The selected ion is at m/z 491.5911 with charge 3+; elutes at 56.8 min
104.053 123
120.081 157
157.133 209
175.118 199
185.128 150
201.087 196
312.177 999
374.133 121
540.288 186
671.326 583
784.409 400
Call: IAEFDLLMLDHR
Conf.: 99%
Mods: none
Precursor mass error: +1.4 ppm
Backbone bonds with an ion: 6 of 11
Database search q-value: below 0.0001
Protein's organism: Caulobacter vibrioides
Precursor neutral mass: 1471.751 Da
Residues the ladder does not order: I1-A2, E3-L6, L9-D10
What each peak is: immonium M (104.053) | immonium F (120.081) | a(2)+ (157.133) | y(1)+ (175.118) | b(2)+ (185.128) | int(AE) (201.087) | y(2)+ (312.177) | y(4)+ (540.288) | y(5)+ (671.326) | y(6)+ (784.409)

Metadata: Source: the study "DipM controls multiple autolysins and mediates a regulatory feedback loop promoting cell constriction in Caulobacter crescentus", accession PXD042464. The biological source of the sample is Caulobacter vibrioides. Formaldehyde-crosslinked cells grown in M2G with xylose were lysed (French press, Triton X-100), anti-FLAG magnetic bead pull-down, on-bead trypsin digestion, C18 cleanup, LC-MS/MS on Q Exactive Plus. Experimental condition: strain: NA1000 derivative; material: cells; extract: anti-FLAG co-immunoprecipitation after formaldehyde crosslinking. The digest was prepared with trypsin. Precursors were fragmented using HCD; instrument: Q Exactive Plus.